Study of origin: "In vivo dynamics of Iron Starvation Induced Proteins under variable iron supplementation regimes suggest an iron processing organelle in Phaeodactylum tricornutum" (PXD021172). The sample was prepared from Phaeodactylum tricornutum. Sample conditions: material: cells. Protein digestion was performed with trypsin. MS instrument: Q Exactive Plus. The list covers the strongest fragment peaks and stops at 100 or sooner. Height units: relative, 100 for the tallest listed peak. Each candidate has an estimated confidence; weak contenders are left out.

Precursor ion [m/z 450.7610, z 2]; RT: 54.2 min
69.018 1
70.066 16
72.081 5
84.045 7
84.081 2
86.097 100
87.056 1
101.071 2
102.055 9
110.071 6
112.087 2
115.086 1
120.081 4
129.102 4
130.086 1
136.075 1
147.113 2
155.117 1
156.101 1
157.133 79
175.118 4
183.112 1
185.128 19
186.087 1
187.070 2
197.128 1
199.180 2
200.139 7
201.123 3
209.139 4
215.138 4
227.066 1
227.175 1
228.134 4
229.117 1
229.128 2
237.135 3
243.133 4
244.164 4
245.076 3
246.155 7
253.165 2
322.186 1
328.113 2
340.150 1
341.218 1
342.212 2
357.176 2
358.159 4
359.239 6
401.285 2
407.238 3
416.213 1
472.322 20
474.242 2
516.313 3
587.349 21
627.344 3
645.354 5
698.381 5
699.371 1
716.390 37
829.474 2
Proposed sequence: ALEDLLRA (high)
Molecular formula: C39H69N11O13
Share of listed intensity explained: 75%
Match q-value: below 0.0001
Source protein: Beta-adaptin appendage C-terminal subdomain domain-containing protein (PtAP1/2beta, B7S4C6)
Species: Phaeodactylum tricornutum
Residues whose order the peaks leave open: R7-A8
Marked peaks: 246.155 y2, 359.239 y3, 472.322 y4, 587.349 y5, 716.390 y6, 829.474 y7, 185.128 b2, 229.128 y2-17, 342.212 y3-17, 698.381 y6-18, 699.371 y6-17, 157.133 a2, 199.180 int. LL-28, 201.123 int. DL-28, 215.138 int. LE-28, 227.066 int. ED-18, 227.175 int. LL, 229.117 int. DL, 243.133 int. LE, 245.076 int. ED, 340.150 int. LED-18, 358.159 int. LED, 84.045 Imm-E-18, 86.097 Imm-L/I, 102.055 Imm-E, 112.087 Imm-R-17